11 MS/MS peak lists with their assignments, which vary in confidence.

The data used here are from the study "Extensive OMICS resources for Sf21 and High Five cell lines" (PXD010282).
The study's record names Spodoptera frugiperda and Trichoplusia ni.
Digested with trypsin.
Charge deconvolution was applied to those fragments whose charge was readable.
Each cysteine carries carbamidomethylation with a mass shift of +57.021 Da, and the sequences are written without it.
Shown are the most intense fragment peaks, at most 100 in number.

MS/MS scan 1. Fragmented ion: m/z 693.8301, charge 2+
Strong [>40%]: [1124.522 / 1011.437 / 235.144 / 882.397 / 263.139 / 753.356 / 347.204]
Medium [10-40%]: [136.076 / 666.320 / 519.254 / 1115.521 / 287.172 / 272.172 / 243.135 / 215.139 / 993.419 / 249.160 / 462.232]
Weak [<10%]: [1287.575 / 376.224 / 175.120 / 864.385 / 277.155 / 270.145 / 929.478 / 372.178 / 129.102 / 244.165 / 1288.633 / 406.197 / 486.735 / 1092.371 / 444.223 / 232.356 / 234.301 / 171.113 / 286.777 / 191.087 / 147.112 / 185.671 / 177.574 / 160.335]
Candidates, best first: unidentified

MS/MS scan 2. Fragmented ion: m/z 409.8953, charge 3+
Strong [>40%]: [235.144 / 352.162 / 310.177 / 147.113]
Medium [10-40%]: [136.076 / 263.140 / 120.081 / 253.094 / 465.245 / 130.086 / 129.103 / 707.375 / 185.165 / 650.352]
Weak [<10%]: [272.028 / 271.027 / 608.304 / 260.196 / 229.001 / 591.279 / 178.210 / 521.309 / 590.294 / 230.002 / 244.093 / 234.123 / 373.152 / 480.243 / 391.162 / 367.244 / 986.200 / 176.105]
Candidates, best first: no confident match

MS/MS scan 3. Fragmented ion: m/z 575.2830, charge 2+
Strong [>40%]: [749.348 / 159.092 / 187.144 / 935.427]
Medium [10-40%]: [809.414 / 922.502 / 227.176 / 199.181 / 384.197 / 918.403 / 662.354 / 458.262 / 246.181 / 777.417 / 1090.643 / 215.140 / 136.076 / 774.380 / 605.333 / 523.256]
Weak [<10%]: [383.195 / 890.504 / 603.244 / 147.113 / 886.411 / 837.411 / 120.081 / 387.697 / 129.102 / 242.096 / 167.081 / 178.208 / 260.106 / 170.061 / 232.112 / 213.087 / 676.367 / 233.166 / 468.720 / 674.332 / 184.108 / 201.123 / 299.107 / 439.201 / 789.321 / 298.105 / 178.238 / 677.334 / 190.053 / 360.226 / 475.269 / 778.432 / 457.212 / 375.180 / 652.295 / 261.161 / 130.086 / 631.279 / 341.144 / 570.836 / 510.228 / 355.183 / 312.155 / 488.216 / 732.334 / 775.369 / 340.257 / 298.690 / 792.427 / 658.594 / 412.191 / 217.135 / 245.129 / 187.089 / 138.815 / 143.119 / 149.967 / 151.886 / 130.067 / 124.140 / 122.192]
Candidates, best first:
* TLWPENFDK	moderate
Annotated peaks:
- 120.081: immonium F
- 129.102: y1-H2O
- 130.086: y1-NH3
- 147.113: y1
- 159.092: immonium W
- 187.144: a2
- 215.140: b2
- 341.144: int(PEN)
- 375.180: y6 2+
- 488.216: int(PENF)
- 523.256: y4
- 603.244: int(PENFD)
- 652.295: y5
- 749.348: y6
- 918.403: y7-NH3
- 935.427: y7

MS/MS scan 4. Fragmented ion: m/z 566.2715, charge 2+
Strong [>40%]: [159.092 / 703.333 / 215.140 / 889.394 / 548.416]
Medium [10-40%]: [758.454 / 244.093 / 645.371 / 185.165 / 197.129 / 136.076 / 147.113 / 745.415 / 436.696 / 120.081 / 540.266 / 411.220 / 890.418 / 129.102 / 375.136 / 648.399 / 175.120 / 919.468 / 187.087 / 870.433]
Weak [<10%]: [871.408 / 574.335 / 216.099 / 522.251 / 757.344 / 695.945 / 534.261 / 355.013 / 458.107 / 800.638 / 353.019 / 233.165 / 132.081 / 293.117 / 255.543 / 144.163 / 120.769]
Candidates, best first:
* ELWYETYK	strong
Annotated peaks:
- 129.102: y1-H2O
- 136.076: immonium Y
- 147.113: y1
- 159.092: immonium W
- 215.140: a2
- 411.220: y3
- 436.696: y6-NH3 2+
- 522.251: y4-H2O
- 540.266: y4
- 703.333: y5
- 871.408: y6-H2O
- 889.394: y6

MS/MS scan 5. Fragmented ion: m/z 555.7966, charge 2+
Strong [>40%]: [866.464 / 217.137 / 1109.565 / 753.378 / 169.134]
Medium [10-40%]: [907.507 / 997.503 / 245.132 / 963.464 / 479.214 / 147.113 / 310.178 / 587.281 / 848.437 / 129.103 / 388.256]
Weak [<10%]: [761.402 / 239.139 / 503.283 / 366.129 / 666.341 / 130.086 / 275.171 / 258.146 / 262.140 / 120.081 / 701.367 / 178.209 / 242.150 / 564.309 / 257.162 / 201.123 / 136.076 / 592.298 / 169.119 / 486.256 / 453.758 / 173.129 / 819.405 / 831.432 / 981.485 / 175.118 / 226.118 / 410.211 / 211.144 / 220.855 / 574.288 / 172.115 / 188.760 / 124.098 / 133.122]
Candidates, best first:
* IMLSYDLQK	very strong
Annotated peaks:
- 129.103: y1-H2O
- 130.086: y1-NH3
- 136.076: immonium Y
- 147.113: y1
- 173.129: int(LS-CO)
- 201.123: int(LS)
- 217.137: a2
- 242.150: int(LQ)
- 245.132: b2
- 257.162: y2-H2O
- 258.146: y2-NH3
- 275.171: y2
- 366.129: int(SYD)
- 388.256: y3
- 479.214: int(LSYD)
- 486.256: y4-NH3
- 503.283: y4
- 666.341: y5
- 753.378: y6
- 866.464: y7
- 997.503: y8

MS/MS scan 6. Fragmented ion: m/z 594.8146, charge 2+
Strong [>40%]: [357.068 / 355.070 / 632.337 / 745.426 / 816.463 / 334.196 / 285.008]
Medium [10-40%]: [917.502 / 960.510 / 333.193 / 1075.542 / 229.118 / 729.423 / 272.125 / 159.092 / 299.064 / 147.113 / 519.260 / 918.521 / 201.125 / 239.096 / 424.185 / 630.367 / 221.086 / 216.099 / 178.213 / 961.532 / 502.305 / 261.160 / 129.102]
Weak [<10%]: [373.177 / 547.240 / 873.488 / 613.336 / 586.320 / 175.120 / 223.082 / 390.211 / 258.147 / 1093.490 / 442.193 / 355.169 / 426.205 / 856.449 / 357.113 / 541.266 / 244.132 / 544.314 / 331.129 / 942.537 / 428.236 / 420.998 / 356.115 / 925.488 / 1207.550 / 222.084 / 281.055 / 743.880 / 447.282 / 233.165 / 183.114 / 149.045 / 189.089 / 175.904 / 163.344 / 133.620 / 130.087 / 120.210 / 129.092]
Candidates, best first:
* EVSGSIPRTDK	moderate
Annotated peaks:
- 129.102: y1-H2O
- 130.087: y1-NH3
- 147.113: y1
- 201.125: a2
- 229.118: b2
- 244.132: y2-H2O
- 373.177: b4
- 428.236: y8-H2O 2+
- 442.193: b5-H2O
- 729.423: y6
- 816.463: y7
- 856.449: y8-NH3
- 873.488: y8
- 960.510: y9

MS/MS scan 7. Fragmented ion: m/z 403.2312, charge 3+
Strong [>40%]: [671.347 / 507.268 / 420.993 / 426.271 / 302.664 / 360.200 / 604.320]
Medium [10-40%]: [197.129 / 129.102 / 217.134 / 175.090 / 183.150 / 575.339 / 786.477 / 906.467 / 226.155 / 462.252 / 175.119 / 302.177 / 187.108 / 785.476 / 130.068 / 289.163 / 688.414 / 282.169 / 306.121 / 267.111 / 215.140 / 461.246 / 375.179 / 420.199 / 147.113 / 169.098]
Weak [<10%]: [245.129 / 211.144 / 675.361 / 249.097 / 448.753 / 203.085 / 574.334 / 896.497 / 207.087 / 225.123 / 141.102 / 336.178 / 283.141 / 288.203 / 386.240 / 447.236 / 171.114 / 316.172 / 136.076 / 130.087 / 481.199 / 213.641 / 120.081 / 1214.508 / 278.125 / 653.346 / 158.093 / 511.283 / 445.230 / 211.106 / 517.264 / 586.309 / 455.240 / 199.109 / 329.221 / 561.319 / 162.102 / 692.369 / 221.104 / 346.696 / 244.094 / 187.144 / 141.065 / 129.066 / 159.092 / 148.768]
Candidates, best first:
* TPLPKPGLDNR	strong
Annotated peaks:
- 158.093: y1-NH3
- 171.114: a2
- 175.119: y1
- 199.109: b2
- 289.163: y2
- 336.178: y6 2+
- 448.753: y8 2+
- 653.346: y6-H2O
- 671.347: y6
- 786.477: b8-H2O
- 896.497: y8

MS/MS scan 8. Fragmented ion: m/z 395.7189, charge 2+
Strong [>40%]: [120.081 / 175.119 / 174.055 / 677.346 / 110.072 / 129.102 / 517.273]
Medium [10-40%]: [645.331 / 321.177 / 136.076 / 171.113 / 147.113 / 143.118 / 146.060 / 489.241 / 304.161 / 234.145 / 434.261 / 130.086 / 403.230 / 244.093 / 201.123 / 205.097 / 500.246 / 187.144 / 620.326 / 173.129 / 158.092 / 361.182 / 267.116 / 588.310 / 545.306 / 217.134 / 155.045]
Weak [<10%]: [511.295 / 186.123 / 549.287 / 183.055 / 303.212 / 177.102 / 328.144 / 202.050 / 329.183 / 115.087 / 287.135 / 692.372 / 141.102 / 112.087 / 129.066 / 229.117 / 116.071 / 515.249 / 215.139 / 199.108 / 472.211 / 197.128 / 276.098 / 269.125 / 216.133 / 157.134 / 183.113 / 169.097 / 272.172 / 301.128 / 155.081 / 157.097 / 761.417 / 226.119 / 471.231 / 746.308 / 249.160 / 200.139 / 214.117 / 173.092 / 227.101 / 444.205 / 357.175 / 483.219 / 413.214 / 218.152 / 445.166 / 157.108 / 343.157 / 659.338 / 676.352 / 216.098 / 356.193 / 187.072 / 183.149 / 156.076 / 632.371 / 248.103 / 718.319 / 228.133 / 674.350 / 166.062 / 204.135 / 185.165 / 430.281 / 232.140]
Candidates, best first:
* LGADLSSK	very strong
Annotated peaks:
- 129.102: y1-H2O
- 130.086: y1-NH3
- 143.118: a2
- 147.113: y1
- 171.113: b2
- 216.133: y2-H2O
- 234.145: y2
- 321.177: y3
- 329.183: a4
- 357.175: b4
- 434.261: y4
- 549.287: y5
- 620.326: y6
- 659.338: y7-H2O
- 677.346: y7

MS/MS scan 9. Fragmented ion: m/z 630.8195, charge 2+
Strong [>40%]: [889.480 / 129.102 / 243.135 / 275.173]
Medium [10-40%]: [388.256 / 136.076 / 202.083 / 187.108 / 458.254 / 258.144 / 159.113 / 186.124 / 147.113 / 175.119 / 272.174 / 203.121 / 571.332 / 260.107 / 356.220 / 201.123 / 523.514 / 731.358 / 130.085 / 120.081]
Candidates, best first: no peptide assigned

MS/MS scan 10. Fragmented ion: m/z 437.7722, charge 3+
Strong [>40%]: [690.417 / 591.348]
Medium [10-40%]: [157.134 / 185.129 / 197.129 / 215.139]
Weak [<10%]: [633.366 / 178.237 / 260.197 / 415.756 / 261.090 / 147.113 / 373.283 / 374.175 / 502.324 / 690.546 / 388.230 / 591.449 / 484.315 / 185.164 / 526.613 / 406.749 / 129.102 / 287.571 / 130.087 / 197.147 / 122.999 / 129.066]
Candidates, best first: not identified

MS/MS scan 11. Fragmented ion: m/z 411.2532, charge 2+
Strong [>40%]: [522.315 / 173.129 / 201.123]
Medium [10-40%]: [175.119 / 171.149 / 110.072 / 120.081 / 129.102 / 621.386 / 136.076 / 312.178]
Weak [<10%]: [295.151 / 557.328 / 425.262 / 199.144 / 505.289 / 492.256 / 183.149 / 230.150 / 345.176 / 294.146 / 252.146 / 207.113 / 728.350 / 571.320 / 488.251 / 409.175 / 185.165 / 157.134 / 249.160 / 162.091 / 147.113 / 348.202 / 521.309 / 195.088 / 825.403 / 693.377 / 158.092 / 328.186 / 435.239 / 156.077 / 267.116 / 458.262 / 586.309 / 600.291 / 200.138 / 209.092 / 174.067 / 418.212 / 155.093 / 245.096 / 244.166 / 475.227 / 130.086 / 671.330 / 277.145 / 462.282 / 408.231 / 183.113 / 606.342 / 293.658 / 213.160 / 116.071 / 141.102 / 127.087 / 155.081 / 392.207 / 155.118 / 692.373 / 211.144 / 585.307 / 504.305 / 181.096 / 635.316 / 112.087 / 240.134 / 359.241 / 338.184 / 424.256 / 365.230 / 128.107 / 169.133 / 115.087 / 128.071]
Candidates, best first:
* SLVPIHR	moderate
Annotated peaks:
- 110.072: immonium H
- 112.087: immonium R-NH3
- 158.092: y1-NH3
- 173.129: a2
- 175.119: y1
- 183.113: b2-H2O
- 183.149: int(PI-CO)
- 185.165: int(LV-CO)
- 201.123: b2
- 211.144: int(PI)
- 213.160: int(LV)
- 295.151: y2-NH3
- 312.178: y2
- 348.202: int(PIH)
- 408.231: y3-NH3
- 425.262: y3
- 504.305: y4-H2O
- 505.289: y4-NH3
- 522.315: y4
- 621.386: y5